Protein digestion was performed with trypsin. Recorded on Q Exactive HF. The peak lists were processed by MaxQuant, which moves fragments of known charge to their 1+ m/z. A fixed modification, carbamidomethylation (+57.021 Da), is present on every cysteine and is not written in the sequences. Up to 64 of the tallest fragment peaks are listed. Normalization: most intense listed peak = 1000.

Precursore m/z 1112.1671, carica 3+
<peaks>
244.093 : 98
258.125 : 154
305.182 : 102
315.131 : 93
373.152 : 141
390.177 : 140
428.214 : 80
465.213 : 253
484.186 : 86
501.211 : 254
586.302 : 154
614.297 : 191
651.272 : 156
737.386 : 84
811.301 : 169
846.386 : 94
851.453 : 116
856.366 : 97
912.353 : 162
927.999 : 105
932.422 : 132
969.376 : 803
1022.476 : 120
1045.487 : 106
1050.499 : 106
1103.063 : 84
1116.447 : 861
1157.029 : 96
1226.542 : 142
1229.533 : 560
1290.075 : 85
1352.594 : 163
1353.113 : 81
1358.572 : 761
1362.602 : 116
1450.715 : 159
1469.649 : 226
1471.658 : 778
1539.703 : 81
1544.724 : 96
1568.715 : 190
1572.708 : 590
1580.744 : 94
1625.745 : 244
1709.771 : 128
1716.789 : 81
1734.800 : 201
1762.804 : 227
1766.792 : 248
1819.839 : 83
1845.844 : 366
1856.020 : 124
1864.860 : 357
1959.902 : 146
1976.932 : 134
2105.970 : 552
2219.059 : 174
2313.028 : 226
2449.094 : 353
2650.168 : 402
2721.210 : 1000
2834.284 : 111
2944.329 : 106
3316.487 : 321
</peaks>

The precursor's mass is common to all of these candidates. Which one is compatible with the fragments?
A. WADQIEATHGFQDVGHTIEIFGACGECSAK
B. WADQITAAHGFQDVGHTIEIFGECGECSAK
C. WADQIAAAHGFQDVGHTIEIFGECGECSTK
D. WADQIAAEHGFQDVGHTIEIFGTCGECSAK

Choose D, WADQIAAEHGFQDVGHTIEIFGTCGECSAK. The matched b and y ions number 10 for A, 11 for B, 8 for C and 32 for D.

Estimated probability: 99%
Matched peaks: 305.182 = y3, 465.213 = y4, 651.272 = y6, 811.301 = y7, 912.353 = y8, 969.376 = y9, 1116.447 = y10, 1229.533 = y11, 1358.572 = y12, 1471.658 = y13, 1572.708 = y14, 1709.771 = y15, 1766.792 = y16, 2313.028 = y21, 1157.029 = y21++, 1290.075 = y23++, 2650.168 = y24, 2721.210 = y25, 2834.284 = y26, 258.125 = b2, 373.152 = b3, 501.211 = b4, 614.297 = b5, 1022.476 = b9, 1469.649 = b13, 1568.715 = b14, 1625.745 = b15, 1762.804 = b16, 932.422 = b17++, 1976.932 = b18, 2105.970 = b19, 2219.059 = b20, 846.386 = y15-H2O++, 1352.594 = y25-NH3++, 2944.329 = y27-H2O, 484.186 = b4-NH3, 1845.844 = b17-H2O, 1959.902 = b18-NH3, 1362.602 = b25-NH3++, 586.302 = a5, 1734.800 = a16, 244.093 = internal DQ, 315.131 = internal ADQ, 428.214 = internal ADQI